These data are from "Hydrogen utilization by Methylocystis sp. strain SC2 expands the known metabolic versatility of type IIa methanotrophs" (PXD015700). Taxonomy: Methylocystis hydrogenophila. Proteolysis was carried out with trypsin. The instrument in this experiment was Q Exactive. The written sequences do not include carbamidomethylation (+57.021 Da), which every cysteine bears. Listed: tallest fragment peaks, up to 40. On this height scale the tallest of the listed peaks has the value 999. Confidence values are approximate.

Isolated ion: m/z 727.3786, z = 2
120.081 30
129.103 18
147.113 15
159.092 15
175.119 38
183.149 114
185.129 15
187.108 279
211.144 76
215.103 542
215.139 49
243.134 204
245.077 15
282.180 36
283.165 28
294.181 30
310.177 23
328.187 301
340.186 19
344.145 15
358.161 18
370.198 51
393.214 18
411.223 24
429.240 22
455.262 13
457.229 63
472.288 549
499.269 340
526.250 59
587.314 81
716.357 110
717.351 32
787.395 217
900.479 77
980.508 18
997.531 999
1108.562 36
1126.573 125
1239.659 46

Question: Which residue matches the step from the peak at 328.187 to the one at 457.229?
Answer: Measured gap 129.042 versus residue mass 129.043: a match to glutamine (Q) with deamidation.

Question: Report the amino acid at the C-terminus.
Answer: It is arginine (R).

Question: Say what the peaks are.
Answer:
175.119,y1
472.288,y4
587.314,y5
716.357,y6
787.395,y7
900.479,y8
997.531,y9
499.269,y9^2+
1126.573,y10
1239.659,y11
215.103,b2
328.187,b3
457.229,b4
455.262,y4-17
980.508,y9-17
1108.562,y10-18
310.177,b3-18
187.108,a2
183.149,int. PL-28
185.129,int. LA
211.144,int. PL
215.139,int. LQ[Deamidated]-28
243.134,int. LQ[Deamidated]
245.077,int. ED
282.180,int. PLA
340.186,int. LQ[Deamidated]P
411.223,int. Q[Deamidated]PLA
526.250,int. PLAED

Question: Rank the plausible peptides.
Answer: DVLQ[Deamidated]PLAEDPSLR - almost certain

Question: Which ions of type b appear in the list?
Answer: b2, b3 and b4.

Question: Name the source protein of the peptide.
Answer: MMPL family transporter (F7D13_04900, A0ABX6EHJ1, Methylocystis rosea), residues 135 to 147 (not unique: other genes encoding it, 1).

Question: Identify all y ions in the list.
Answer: y1, y4, y5, y6, y7, y8, y9, y10 and y11.

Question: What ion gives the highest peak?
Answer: At m/z 997.531 the ion is y9, which denotes the last 9 residues (PLAEDPSLR), charge 1+.